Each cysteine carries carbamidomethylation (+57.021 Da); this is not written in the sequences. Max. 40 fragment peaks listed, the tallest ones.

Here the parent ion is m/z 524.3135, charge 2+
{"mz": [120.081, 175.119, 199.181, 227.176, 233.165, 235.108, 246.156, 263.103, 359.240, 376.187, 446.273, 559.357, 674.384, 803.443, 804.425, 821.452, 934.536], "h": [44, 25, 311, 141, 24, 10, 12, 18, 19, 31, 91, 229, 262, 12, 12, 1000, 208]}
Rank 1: ILFDLSLAR
Confidence: confident
Modified residues: none
Elemental formula: C49H82N12O13
Precursor neutral mass: 1046.612 Da
Ion assignments: 120.081 [imm F], 175.119 [y1], 199.181 [a2], 227.176 [b2], 235.108 [int. FD-CO], 246.156 [y2], 263.103 [int. FD], 359.240 [y3], 376.187 [int. LFD], 446.273 [y4], 559.357 [y5], 674.384 [y6], 803.443 [y7-H2O], 804.425 [y7-NH3], 821.452 [y7], 934.536 [y8]

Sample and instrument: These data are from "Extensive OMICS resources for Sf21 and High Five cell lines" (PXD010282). Species listed for the study: Spodoptera frugiperda and Trichoplusia ni. The sample: strain: High Five; material: cells; extract: tryptic peptides, high pH reversed-phase prefractionated; method: MaxQuant Andromeda peak list, HCD FTMS. The proteins underwent trypsin digestion. Note that fragments of known charge are reported as if singly charged.